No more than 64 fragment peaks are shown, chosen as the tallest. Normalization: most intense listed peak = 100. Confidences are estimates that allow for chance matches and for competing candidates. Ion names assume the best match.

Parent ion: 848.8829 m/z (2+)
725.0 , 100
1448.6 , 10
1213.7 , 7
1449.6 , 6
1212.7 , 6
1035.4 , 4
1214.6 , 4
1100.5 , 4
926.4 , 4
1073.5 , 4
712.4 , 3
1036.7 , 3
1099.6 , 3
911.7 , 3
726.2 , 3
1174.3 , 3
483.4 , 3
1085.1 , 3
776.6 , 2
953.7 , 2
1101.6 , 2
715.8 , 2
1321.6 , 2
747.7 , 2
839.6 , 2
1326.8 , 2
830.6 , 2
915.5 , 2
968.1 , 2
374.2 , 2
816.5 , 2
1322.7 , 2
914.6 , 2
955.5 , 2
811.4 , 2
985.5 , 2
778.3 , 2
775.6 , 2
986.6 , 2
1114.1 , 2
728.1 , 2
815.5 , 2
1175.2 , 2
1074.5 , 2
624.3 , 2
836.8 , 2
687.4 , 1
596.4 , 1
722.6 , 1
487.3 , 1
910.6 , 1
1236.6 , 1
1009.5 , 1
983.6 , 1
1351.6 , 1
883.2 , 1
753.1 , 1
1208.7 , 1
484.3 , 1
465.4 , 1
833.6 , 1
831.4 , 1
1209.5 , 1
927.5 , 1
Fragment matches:
| m/z | ion |
|---|---|
| 712.4 | y6 |
| 926.4 | y8 |
| 1073.5 | y9 |
| 1448.6 | y12 |
| 725.0 | y12(2+) |
| 927.5 | y8 iso1 |
| 1074.5 | y9 iso1 |
| 1449.6 | y12 iso1 |
Best hit: TFPDYFDVFESMAK
Certainty: secure
Modifications: none; Precursor mass error: +1.3 ppm; Explained intensity: 52%; Backbone bonds with an ion: 4 of 13; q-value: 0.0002; Protein match: 3-phosphoshikimate 1-carboxyvinyltransferase (KP509_01G111800, A0A8T2VGE4); Species: Ceratopteris richardii; Observed mass: 1695.751 Da; Residues the ladder does not order: T1-F2, P3-Y5, D7-V8, F9-K14

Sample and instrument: Taxon: Ceratopteris richardii. Sample details: run type: fraction series; material: frond extract; extract: native extract, size exclusion chromatography. Protease: trypsin. Note that the instrument was Orbitrap Fusion. Fragment m/z values are accurate only to about 0.5.